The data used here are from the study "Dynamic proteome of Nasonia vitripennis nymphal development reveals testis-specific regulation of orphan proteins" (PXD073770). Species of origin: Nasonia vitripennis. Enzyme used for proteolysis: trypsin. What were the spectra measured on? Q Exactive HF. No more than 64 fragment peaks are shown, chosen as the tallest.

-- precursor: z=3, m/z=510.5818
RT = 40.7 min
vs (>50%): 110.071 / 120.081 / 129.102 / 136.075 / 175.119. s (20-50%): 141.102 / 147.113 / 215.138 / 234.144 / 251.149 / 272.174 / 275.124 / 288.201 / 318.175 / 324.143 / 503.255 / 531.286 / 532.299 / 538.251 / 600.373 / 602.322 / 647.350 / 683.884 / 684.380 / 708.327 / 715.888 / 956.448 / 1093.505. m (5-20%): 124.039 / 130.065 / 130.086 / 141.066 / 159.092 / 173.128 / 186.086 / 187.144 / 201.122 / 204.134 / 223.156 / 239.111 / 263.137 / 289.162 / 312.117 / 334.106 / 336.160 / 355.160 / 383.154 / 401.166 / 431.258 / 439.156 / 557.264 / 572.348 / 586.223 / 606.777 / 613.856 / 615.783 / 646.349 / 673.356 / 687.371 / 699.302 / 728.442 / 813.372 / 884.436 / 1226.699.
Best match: ADHDFLNANTINGK
How sure: near certain
Formula: C65H100N20O23
Monoisotopic mass: 1528.7270 Da
Matched intensity: 27%
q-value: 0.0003
Protein match: Uncharacterized protein (A0A7M7H5T0)
Taxon: Nasonia vitripennis
Neutral mass: 1528.724 Da
Order not shown by the fragments: A1-D4, N7-A8
Fragment assignments:
- imm(H), 110.071
- imm(F), 120.081
- y_1-H2O, 129.102
- y_1-NH3, 130.086
- y_1, 147.113
- y_2, 204.134
- y_3, 318.175
- y_4, 431.258
- b_4, 439.156
- y_5, 532.299
- b_5, 586.223
- b_11++, 606.777
- y_6, 646.349
- b_6, 699.302